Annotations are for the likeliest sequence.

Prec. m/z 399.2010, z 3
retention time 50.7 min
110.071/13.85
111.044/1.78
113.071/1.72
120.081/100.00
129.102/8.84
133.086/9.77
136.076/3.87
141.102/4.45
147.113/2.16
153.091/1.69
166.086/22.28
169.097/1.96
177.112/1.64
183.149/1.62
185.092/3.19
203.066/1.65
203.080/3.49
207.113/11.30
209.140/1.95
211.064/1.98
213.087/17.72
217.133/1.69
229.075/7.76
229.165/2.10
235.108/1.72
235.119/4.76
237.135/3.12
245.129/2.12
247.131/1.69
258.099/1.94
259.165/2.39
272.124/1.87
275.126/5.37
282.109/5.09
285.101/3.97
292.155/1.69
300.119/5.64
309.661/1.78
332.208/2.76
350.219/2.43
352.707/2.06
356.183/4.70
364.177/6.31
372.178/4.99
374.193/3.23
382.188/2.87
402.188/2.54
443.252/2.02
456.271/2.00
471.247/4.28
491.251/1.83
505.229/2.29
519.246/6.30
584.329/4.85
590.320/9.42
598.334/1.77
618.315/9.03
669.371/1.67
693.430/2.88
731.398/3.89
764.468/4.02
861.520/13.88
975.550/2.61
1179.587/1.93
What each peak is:
166.09 y1 +F
245.13 b2 +FP
382.19 b3 +H
519.25 b4 +H
618.32 b5 +V
309.66 b5^2
731.40 b6 +I
235.11 y2-18
364.18 b3-18
217.13 a2
491.25 a4
590.32 a5
185.09 int(PD-28)
203.07 int(DS)
209.14 int(HV-28)
213.09 int(PD)
235.12 int(PH)
237.14 int(HV)
247.13 int(HH-28)
275.13 int(HH)
282.11 int(PDS-18)
300.12 int(PDS)
350.22 int(HVI)
372.18 int(PHH)
374.19 int(HHV)
471.25 int(PHHV)
584.33 int(PHHVI)
110.07 H immonium
120.08 F immonium
What it could be:
1. FPHHVIPDSF	0.99
Explained intensity: 67% | Backbone bonds with an ion: 6 of 9 | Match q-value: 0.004 | Protein match: Cap-specific mRNA (nucleoside-2'-O-)-methyltransferase 2 (CMTR2, Q8IYT2) | Taxon: Homo sapiens

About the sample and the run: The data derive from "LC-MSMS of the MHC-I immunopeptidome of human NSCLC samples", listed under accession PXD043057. The material is from Homo sapiens. Recorded for this sample: material: lung tumor tissue; clinical group: non-small cell lung carcinoma; extract: MHC class I immunoprecipitation (W6/32), eluted peptides. Prep note: protease digestion skipped. Analysis was carried out on orbitrap.